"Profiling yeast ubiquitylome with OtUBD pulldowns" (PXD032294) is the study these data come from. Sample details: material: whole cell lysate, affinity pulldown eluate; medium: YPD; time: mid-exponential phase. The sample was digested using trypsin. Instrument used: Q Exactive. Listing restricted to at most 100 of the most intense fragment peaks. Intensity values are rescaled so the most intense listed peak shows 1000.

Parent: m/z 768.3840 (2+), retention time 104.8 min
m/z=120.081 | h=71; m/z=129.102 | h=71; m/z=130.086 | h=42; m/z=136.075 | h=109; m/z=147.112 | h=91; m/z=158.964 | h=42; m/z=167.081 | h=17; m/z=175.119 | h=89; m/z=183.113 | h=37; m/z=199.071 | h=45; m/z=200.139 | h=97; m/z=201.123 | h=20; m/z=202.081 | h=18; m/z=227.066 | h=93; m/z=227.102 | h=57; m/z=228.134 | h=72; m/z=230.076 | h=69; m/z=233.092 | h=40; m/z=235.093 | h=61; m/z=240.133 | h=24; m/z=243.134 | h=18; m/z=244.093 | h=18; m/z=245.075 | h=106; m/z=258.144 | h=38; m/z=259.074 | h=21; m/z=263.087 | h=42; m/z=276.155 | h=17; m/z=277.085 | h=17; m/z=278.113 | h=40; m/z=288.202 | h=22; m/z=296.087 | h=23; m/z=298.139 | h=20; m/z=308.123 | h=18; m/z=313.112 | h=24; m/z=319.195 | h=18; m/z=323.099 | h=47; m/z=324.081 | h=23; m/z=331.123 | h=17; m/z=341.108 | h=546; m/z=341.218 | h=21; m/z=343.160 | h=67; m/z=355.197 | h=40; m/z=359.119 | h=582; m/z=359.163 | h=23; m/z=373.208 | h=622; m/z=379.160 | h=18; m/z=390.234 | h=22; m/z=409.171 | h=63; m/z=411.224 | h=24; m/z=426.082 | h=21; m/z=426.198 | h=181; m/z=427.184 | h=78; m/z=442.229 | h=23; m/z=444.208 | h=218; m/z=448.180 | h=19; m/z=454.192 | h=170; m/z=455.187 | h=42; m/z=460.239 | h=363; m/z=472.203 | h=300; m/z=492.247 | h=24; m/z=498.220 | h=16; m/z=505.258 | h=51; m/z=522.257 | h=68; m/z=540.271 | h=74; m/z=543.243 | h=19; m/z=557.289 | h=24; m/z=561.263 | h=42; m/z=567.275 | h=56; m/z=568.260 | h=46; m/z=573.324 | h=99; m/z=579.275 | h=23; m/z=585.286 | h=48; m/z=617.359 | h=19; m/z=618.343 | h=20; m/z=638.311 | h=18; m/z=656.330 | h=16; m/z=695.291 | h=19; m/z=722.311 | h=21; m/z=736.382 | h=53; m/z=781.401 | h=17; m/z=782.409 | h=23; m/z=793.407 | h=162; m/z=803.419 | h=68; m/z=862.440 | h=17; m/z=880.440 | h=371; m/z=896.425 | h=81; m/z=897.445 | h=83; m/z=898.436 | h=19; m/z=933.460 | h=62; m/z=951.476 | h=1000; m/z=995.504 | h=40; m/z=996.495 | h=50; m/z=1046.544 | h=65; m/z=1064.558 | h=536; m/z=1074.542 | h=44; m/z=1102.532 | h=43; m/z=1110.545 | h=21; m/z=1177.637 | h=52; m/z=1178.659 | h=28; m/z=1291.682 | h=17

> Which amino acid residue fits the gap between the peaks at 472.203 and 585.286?
Delta = 113.083; match: leucine or isoleucine (L/I) (residue mass 113.084).

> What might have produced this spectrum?
EDNLIASGYLSPEK - 99%

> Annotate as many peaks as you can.
129.102 y1-H2O; 130.086 y1-NH3; 136.075 Imm-Y; 147.112 y1; 183.113 int(LS-H2O); 200.139 int(NL-CO); 201.123 int(LS); 202.081 int(DN-CO); 227.066 b2-H2O; 227.102 int(PE); 228.134 int(NL); 230.076 int(DN); 245.075 b2; 258.144 y2-H2O; 276.155 y2; 308.123 int(SGY); 331.123 a3; 341.108 b3-H2O; 341.218 int(NLI); 343.160 int(DNL); 355.197 y3-H2O; 359.119 b3; 373.208 y3; 379.160 int(ASGY); 442.229 y4-H2O; 444.208 a4; 454.192 b4-H2O; 460.239 y4; 472.203 b4; 557.289 a5; 567.275 b5-H2O; 568.260 b5-NH3; 573.324 y5; 585.286 b5; 638.311 b6-H2O; 656.330 b6; 736.382 y6; 793.407 y7; 880.440 y8; 933.460 y9-H2O; 951.476 y9; 1046.544 y10-H2O; 1064.558 y10; 1177.637 y11; 1291.682 y12

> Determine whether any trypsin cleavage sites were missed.
Missed cleavages: none.

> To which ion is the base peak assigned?
The m/z 951.476 peak is y9, meaning the last 9 residues (ASGYLSPEK), charge 1+.

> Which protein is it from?
L-asparaginase 1 (ASP1, P38986), residues 340 to 353.